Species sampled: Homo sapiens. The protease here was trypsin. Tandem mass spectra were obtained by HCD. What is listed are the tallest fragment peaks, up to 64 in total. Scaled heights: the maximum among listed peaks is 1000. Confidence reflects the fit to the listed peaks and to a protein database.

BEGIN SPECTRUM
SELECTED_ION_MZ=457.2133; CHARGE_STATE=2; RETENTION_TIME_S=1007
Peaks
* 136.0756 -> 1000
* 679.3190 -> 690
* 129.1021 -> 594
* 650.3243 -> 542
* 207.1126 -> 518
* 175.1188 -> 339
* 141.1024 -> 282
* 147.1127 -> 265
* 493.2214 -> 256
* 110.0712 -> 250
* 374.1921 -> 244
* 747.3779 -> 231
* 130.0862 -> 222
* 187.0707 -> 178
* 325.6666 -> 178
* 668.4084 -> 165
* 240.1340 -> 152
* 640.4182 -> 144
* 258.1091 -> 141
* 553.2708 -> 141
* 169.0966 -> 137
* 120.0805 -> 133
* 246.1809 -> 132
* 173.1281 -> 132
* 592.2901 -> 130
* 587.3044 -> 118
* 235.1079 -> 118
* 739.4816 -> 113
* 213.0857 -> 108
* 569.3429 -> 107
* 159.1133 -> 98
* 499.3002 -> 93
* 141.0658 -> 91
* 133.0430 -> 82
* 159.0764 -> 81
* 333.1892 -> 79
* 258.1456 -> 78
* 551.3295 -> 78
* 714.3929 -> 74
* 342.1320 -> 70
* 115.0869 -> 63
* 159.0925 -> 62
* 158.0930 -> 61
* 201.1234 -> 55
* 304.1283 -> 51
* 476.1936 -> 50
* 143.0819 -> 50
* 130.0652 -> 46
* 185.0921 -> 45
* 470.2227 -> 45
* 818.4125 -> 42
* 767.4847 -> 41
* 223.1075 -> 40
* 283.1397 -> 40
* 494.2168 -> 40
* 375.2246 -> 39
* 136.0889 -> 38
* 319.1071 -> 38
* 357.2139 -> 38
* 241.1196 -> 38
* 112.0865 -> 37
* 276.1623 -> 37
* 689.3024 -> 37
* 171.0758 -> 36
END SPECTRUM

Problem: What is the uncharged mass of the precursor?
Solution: Result 912.412 Da; calc: (m/z − 1.00728) × 2.

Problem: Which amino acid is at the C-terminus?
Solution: Residue: arginine (R).

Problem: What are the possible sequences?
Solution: AYSVC[+57.0215]ASR 99%

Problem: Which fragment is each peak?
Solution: 112.0865 Imm-R-NH3 | 133.0430 Imm-C(cam) | 136.0756 Imm-Y | 158.0930 y1-NH3 | 175.1188 y1 | 207.1126 a2 | 235.1079 b2 | 304.1283 b3-H2O | 319.1071 int C[+57.0215]AS | 333.1892 y3 | 476.1936 y4-NH3 | 493.2214 y4 | 592.2901 y5 | 679.3190 y6

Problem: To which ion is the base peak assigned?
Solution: Identity of m/z 136.0756: Imm-Y - the immonium ion of tyrosine.

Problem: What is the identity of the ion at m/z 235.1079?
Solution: m/z 235.1079 is labelled b2, which refers to the first 2 residues (AY), charge 1+.